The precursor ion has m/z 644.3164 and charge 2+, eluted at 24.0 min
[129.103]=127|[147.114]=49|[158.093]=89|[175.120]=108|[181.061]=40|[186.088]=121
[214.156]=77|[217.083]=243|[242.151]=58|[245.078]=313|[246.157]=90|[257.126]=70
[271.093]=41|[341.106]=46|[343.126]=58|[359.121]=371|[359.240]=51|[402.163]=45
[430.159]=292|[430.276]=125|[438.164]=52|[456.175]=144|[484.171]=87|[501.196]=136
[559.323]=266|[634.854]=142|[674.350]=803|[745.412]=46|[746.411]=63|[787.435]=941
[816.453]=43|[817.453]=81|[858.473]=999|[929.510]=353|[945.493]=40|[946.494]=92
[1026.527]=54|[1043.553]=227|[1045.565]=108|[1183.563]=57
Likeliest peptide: DENAAIDEAIAR
Probability: 99%
Runners-up: nothing close
Molecular formula: C52H86N16O22
Monoisotopic mass: 1286.6103 Da
Cleavages seen: 10 of 11
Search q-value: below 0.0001
Protein's organism: Nitratidesulfovibrio vulgaris
Measured neutral mass: 1286.618 Da
Order not shown by the fragments: D1-E2
Peak annotations: 858.473 [y8], 787.435 [y7], 674.350 [y6], 359.121 [b3], 929.510 [y9], 245.078 [b2], 430.159 [b4], 559.323 [y5], 217.083 [a2], 1043.553 [y10], 501.196 [b5], 430.276 [y4], 186.088 [NA internal], 175.120 [y1], 246.157 [y2], 158.093 [y1-NH3], 484.171 [b5-NH3], 257.126 [NAA internal], 1026.527 [y10-NH3], 359.240 [y3], 402.163 [a4]

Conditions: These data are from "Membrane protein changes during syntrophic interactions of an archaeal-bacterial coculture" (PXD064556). Species in the dataset: Nitratidesulfovibrio vulgaris str. Hildenborough and Methanococcus maripaludis S2. Sample details: material: whole cells; medium: CCMA medium, anaerobic, 37 °C; time: stationary phase. The proteins had been digested by trypsin. How were the spectra acquired? On Orbitrap Exploris 480, using HCD.